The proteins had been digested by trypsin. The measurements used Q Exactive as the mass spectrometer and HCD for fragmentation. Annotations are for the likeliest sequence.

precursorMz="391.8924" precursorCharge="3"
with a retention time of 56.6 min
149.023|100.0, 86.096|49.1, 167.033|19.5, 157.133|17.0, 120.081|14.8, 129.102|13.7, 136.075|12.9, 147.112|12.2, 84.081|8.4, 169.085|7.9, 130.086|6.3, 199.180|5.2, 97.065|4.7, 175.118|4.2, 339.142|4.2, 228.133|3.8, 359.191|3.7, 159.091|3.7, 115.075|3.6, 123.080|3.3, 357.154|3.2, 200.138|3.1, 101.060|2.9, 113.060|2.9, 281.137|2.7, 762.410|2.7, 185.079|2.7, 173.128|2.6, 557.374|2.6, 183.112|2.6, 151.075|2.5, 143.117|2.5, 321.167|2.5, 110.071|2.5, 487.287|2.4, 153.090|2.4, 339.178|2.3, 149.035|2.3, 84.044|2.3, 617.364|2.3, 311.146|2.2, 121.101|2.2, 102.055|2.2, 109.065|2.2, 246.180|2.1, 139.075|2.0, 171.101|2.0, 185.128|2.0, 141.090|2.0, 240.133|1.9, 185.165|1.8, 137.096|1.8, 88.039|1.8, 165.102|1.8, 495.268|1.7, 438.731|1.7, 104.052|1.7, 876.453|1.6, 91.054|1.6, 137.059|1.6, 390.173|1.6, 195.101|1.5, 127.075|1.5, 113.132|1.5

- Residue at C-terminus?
  K = lysine.

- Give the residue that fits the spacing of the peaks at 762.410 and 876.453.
  The peaks are 114.043 apart, matching asparagine (N) with residue mass 114.043.

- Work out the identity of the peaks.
  147.112: y1 | 359.191: y3 | 487.287: y4 | 762.410: y6 | 876.453: y7 | 438.731: y7(2+) | 495.268: y8(2+) | 185.128: b2 | 129.102: y1-H2O | 130.086: y1-NH3 | 157.133: a2 | 390.173: internal NFQ | 84.044: imm(Q-NH3) | 84.081: imm(K-NH3) | 86.096: imm(L/I) | 88.039: imm(D) | 120.081: imm(F)

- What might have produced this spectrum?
  1) AILNFQKPDK - 99%

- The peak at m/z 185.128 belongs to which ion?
  m/z 185.128 is labelled b2, which refers to the first 2 residues (AI), charge 1+.

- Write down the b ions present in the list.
  b2.